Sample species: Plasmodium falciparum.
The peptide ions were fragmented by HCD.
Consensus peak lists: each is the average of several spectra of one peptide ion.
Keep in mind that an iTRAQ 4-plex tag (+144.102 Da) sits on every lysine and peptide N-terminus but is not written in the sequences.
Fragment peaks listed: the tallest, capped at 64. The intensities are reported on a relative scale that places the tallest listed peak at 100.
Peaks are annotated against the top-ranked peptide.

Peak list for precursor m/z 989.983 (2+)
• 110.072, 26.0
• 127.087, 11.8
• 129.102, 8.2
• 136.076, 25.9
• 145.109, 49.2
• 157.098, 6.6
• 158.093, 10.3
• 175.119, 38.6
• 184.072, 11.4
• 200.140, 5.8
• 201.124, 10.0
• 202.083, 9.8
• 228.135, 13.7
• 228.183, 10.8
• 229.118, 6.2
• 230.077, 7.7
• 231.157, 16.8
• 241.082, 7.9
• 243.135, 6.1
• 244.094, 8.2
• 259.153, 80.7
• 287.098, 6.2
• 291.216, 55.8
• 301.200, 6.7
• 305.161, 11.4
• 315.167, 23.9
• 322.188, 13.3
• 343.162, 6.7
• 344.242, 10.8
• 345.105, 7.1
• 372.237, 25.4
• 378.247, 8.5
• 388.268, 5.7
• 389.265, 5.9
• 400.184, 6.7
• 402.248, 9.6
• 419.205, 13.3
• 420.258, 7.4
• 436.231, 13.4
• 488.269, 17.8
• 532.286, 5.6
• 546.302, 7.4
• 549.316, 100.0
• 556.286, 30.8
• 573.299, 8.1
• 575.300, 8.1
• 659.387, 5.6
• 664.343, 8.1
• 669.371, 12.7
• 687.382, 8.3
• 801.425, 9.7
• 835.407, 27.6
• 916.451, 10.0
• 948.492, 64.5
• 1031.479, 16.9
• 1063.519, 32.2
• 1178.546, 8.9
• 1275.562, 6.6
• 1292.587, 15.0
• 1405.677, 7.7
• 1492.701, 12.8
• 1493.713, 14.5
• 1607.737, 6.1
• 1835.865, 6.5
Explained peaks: y1 at 175.12; y2 at 322.19; y3 at 436.23; y4 at 549.32; y5 at 664.34; y7 at 835.41; y8 at 948.49; y9 at 1063.52; y10 at 1178.55; y11 at 1292.59; y12 at 1405.68; y13 at 1492.70; y14 at 1607.74; b1 at 259.15; b2 at 372.24; b5 at 687.38; b6 at 801.43; b7 at 916.45; b8 at 1031.48; y1-NH3 at 158.09; y2-NH3 at 305.16; y3-NH3 at 419.21; y4-NH3 at 532.29; y11-NH3 at 1275.56; b4-H2O at 556.29; b5-H2O at 669.37; a1 at 231.16; a2 at 344.24; a5 at 659.39; int(LN-CO) at 200.14; int(SL) at 201.12; int(ND-CO) at 202.08; int(LN) at 228.14; int(LD) at 229.12; int(ND) at 230.08; int(GND) at 287.10; int(SLN) at 315.17; int(LND) at 343.16; int(NDD) at 345.11; int(DIGN) at 400.18; intact tag at 145.11; y13 13C at 1493.71
Assignment: NLDSLNDDIGNDLNFR (secure, 99%)
Backbone bonds with an ion: 14 of 15